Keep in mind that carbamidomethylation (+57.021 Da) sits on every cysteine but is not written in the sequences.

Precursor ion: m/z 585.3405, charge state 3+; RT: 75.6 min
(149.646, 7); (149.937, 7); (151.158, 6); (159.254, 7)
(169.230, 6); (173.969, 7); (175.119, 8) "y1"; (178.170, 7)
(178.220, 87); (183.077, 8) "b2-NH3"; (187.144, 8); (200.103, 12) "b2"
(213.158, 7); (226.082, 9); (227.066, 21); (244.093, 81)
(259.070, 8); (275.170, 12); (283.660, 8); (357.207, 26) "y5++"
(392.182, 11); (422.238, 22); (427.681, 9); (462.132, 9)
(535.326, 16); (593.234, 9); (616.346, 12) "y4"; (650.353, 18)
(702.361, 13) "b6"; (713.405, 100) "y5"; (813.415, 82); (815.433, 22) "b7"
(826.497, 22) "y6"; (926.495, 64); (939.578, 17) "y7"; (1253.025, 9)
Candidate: AQFLQNLLLPQAK[+114.0429]R (0.99)
Chemical formula: C79H132N24O21 | From protein: HAUS augmin-like complex subunit 5 (HAUS5, O94927) | Residues: 196-209 | Precursor neutral mass: 1753.000 Da

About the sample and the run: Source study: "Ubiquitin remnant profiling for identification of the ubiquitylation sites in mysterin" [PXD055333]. Organism(s): Homo sapiens. Sample conditions: strain: HEK293T; material: cells; genotype: mysterin RZ finger mutant (H4509A) overexpression; extract: K-ε-GG ubiquitin remnant peptide enrichment. Proteins were cut into peptides with trypsin. Instrument and fragmentation method: Orbitrap Fusion Lumos, HCD.